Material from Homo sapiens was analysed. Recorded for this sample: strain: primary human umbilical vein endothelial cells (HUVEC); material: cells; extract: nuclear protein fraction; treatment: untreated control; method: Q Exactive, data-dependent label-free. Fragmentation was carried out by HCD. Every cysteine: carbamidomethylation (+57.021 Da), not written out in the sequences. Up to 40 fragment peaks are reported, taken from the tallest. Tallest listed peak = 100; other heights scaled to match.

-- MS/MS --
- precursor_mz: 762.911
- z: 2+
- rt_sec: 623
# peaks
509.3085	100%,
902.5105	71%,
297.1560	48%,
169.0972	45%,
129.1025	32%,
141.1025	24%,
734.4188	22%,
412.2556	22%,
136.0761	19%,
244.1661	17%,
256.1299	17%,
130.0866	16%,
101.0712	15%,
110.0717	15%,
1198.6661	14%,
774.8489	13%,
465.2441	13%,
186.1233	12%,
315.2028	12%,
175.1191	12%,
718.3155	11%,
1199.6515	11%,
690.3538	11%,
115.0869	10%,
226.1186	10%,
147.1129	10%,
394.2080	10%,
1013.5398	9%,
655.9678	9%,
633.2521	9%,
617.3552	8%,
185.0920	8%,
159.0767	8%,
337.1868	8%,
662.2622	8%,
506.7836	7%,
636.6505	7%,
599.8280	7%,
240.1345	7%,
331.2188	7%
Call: SAPAPAQPAPQPPPAK (firm)
PTMs: none | Intensity explained: 73% | Backbone bonds with an ion: 9 of 15 | Source protein: Paired amphipathic helix protein Sin3a (SIN3A, Q96ST3) | Organism: Homo sapiens | Observed mass: 1523.807 Da | Residues whose order the peaks leave open: S1-A2, P5-Q7, P8-A9, P10-Q11, P14-A15
Peak labels:
* 147.1129 = y1 +K
* 315.2028 = y3 +PA
* 412.2556 = y4 +P
* 509.3085 = y5 +P
* 734.4188 = y7 +PQ
* 902.5105 = y9 +PA
* 1198.6661 = y12 +PAQ
* 599.8280 = y12++
* 159.0767 = b2 +SA
* 256.1299 = b3 +P
* 129.1025 = y1-H2O
* 130.0866 = y1-NH3
* 1013.5398 = y10-NH3
* 141.1025 = int. AP-CO
* 169.0972 = int. AP
* 226.1186 = int. QP
* 240.1345 = int. APA
* 297.1560 = int. PAQ
* 337.1868 = int. APAP
* 394.2080 = int. PAQP
* 465.2441 = int. PAPAQ
* 101.0712 = imm(Q)